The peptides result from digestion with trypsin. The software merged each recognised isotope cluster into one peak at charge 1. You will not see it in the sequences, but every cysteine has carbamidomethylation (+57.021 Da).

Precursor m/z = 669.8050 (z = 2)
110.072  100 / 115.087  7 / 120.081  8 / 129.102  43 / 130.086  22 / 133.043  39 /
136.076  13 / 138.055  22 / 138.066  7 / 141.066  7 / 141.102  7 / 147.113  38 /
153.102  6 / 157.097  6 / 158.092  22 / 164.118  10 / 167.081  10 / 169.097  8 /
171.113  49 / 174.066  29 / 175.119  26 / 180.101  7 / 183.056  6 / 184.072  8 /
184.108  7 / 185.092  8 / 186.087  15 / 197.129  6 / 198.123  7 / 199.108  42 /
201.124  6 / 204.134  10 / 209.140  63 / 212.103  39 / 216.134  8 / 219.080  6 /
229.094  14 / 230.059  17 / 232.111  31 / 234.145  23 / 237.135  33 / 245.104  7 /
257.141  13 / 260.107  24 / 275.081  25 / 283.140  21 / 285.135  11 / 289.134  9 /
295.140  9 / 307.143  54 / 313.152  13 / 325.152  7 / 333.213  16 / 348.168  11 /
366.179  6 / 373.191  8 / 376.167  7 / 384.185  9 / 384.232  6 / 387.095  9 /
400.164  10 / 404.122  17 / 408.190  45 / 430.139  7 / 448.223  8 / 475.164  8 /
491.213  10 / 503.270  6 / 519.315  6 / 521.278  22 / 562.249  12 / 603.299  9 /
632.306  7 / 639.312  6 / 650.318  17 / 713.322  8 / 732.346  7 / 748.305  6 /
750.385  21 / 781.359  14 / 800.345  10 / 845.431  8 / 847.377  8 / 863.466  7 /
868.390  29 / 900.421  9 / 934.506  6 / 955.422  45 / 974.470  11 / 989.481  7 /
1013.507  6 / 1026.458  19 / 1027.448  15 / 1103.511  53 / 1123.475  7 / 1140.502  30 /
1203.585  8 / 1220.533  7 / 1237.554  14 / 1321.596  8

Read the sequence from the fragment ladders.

The precursor m/z of 669.8050 at charge 2+ translates to a neutral mass of 1337.595 Da.

y series from the C-terminal end, starting value H2O + H+ (19.018):
y1 147.113: +128.095 = K
y2 307.143: +160.030 = C(+57.02)
y3 408.190: +101.047 = T
y4 521.278: +113.088 = L/I
y5 650.318: +129.040 = E
y6 781.359: +131.041 = M
y7 868.390: +87.031 = S
y8 955.422: +87.032 = S
y9 1026.458: +71.036 = A
y10 1140.502: +114.044 = N
y11 1237.554: +97.052 = P
The whole peptide (MH+) lies 101.05 above the last y ion, matching T

b ladder, read from the N-terminal end, beginning with a proton (1.007):
b2 199.108: +198.101 = a gap that could be P + T
b3 313.152: +114.044 = N
b4 384.185: +71.033 = A

Peptide match TPNASSMELTCK; calc. mass 1337.596 Da. Telling L from I takes more than these masses.

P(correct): 99%
Interpreted peaks: y1-H2O (129.102) | y1-NH3 (130.086) | immonium C(cam) (133.043) | y1 (147.113) | a2 (171.113) | b2 (199.108) | internal-PNA (283.140) | y2-H2O (289.134) | b3-H2O (295.140) | y2 (307.143) | b3 (313.152) | b4-H2O (366.179) | b4 (384.185) | y3 (408.190) | y4 (521.278) | y5-H2O (632.306) | y5 (650.318) | y6 (781.359) | y7 (868.390) | y8 (955.422) | y9 (1026.458) | y10-NH3 (1123.475) | y10 (1140.502) | y11-NH3 (1220.533) | y11 (1237.554)